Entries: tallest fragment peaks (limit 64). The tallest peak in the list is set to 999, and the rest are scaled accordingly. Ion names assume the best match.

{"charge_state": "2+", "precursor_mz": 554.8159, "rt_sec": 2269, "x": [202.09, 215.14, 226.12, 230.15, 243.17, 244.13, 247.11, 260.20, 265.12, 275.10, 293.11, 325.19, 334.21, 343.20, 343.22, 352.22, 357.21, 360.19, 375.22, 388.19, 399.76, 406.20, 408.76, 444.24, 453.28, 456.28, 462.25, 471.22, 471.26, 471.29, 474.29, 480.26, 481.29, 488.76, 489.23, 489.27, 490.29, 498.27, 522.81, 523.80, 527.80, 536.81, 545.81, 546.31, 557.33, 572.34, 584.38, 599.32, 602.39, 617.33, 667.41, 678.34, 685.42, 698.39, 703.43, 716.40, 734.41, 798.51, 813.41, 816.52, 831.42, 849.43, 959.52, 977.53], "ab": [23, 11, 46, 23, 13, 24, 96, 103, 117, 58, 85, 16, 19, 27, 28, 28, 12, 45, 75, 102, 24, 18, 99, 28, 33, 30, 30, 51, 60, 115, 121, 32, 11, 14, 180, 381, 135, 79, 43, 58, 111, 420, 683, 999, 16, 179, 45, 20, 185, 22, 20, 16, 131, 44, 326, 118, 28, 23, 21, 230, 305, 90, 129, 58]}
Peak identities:
ion	m/z
y2 +KL	260.20
y3 +D	375.22
y4 +V	474.29
y5 +K	602.39
y6 +T	703.43
y6++	352.22
y7 +L	816.52
y7++	408.76
y8++ +Y	490.29
b2 +EY	293.11
b3 +L	406.20
b6 +TKV	734.41
b7 +D	849.43
b8 +K	977.53
b8++	489.27
y2-NH3	243.17
y3-H2O	357.21
y4-H2O	456.28
y5-H2O	584.38
y6-H2O	685.42
y6-H2O++	343.22
y7-H2O	798.51
y7-H2O++	399.76
y8-H2O++	481.29
b2-H2O	275.10
b3-H2O	388.19
b4-H2O	489.23
b5-H2O	617.33
b6-H2O	716.40
b7-H2O	831.42
b8-H2O	959.52
b8-H2O++	480.26
a2	265.12
precursor-H2O++	545.81
int(LT)	215.14
int(TK)	230.15
int(DK)	244.13
int(KVD)	343.20
int(TKVD)	444.24
int(KVDK)	471.29
Suggested sequence: EYLTKVDKL
Confidence in the match: 99%
Mods: none
Monoisotopic mass: 1107.6176 Da
Matched intensity: 63%
Bond coverage: 8 of 8
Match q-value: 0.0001
Protein match: Clathrin heavy chain 1 (CLTC, Q00610)
Residues: 1605-1613
Species: Homo sapiens
Stretches of unproven order: none

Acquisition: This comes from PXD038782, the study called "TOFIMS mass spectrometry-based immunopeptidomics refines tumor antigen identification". Biological source: Homo sapiens. HLA class I and II immunoaffinity purification (W6/32, Tü39, L243); peptides analysed in technical replicates on nanoElute-timsTOF Pro in PASEF mode with CID, or on Ultimate 3000-Orbitrap Fusion Lumos with CID/HCD, 90 min gradient. Conditions of this sample: extract: HLA ligand immunoaffinity purification; method: Orbitrap Fusion Lumos DDA. These peptides were analyzed without prior protease digestion. Precursor fragmentation: CID.